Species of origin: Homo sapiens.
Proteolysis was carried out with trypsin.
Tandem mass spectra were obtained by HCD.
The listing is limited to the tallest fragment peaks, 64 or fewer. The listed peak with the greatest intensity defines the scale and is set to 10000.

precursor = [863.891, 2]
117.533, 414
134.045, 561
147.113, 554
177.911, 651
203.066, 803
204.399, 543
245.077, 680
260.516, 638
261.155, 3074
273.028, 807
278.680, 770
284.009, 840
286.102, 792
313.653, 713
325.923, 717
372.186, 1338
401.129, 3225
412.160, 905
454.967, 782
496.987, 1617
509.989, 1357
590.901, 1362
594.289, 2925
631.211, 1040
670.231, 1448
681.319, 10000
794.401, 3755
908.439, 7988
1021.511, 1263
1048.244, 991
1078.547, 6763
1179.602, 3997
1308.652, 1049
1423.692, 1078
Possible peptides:
* ESSDQ[Deamidated]TGINISGFENK - 99%
Modified residues: deamidation on Q5
Cleavages seen: 11 of 15
Protein match: Ubiquitin carboxyl-terminal hydrolase 1 (USP1, O94782)
Residues: 717-732
Observed mass: 1725.767 Da
Annotated peaks:
147.113,y1
261.155,y2
594.289,y5
681.319,y6
794.401,y7
908.439,y8
1021.511,y9
1078.547,y10
1179.602,y11
1308.652,y12
1423.692,y13
372.186,y3-H2O
286.102,b3-H2O
401.129,b4-H2O
631.211,b6-H2O
203.066,SD internal
245.077,DQ[Deamidated] internal